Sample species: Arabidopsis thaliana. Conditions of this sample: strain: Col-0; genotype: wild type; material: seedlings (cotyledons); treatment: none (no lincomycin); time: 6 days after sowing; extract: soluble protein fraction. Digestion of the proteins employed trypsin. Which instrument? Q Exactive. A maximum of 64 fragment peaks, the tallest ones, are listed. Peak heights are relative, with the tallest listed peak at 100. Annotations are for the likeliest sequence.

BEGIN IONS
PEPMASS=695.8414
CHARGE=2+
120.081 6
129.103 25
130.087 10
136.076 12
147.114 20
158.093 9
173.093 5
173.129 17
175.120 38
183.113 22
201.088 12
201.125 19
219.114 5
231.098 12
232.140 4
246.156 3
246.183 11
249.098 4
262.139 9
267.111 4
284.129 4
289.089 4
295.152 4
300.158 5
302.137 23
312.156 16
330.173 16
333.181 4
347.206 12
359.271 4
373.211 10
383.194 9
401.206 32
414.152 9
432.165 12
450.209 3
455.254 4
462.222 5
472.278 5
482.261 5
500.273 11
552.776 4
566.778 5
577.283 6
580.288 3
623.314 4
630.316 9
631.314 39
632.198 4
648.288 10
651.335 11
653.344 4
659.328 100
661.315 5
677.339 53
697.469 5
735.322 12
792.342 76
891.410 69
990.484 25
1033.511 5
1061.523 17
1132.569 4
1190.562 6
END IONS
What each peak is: 147.11 is y1 +K | 262.14 is y2 +D | 333.18 is y3 +A | 462.22 is y4 +E | 648.29 is y6 +GE | 735.32 is y7 +S | 792.34 is y8 +G | 891.41 is y9 +V | 990.48 is y10 +V | 1061.52 is y11 +A | 1190.56 is y12 +E | 201.13 is b2 +VT | 330.17 is b3 +E | 401.21 is b4 +A | 500.27 is b5 +V | 129.10 is y1-18 | 130.09 is y1-17 | 183.11 is b2-18 | 312.16 is b3-18 | 383.19 is b4-18 | 482.26 is b5-18 | 173.13 is a2 | 373.21 is a4 | 472.28 is a5 | 173.09 is internal EA-28 | 201.09 is internal EA | 231.10 is internal TE | 300.16 is internal EAV | 302.14 is internal TEA
Sequence: VTEAVVGSGEEADK
Confidence: very strong
PTMs: none; Precursor mass error: +4.2 ppm; Intensity explained: 55%; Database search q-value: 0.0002